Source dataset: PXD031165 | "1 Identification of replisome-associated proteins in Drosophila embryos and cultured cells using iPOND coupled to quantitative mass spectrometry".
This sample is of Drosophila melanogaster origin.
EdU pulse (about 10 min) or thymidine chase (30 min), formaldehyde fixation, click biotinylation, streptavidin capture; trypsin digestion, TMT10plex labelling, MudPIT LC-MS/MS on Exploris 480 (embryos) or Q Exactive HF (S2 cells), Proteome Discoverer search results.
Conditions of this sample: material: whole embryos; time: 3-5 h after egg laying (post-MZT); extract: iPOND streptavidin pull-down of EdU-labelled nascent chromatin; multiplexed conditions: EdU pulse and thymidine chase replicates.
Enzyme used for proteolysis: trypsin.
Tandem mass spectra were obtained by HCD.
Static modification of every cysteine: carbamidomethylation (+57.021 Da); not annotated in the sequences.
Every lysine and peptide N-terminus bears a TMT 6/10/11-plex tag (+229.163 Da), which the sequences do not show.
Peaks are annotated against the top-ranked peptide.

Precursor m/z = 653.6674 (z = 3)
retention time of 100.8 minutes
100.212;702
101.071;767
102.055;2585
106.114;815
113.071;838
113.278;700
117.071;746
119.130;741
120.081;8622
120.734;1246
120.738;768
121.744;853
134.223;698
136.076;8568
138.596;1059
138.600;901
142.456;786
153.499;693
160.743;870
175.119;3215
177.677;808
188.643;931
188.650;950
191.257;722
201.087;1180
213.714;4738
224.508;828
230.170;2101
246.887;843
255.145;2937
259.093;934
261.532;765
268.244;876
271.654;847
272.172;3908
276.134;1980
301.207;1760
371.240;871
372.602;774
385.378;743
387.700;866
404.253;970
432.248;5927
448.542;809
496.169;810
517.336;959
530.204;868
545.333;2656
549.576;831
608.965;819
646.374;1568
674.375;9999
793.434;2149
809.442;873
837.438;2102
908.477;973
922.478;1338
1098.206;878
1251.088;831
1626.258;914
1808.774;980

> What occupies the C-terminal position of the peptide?
That is arginine (R).

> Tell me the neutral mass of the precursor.
1957.980 Da, the result of (m/z minus 1.00728) times 3.

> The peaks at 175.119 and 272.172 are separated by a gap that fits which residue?
Spacing 97.053 -> proline (P), residue mass 97.053.

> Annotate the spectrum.
m/z 175.119: y1 +R
m/z 272.172: y2 +P
m/z 371.240: y3 +V
m/z 793.434: y6 +FFQ
m/z 922.478: y7 +E
m/z 301.207: b1 +A
m/z 432.248: b2 +M
m/z 545.333: b3 +L
m/z 674.375: b4 +E
m/z 837.438: b5 +Y
m/z 908.477: b6 +A
m/z 255.145: y2-NH3
m/z 404.253: a2
m/z 517.336: a3
m/z 809.442: a5
m/z 201.087: internal-AE
m/z 259.093: internal-EE
m/z 276.134: internal-FQ
m/z 101.071: Q immonium
m/z 102.055: E immonium
m/z 120.081: F immonium
m/z 136.076: Y immonium
m/z 230.170: cleaved tag

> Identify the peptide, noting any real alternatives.
AMLEYAEEFFQVPR
Certainty: 0.99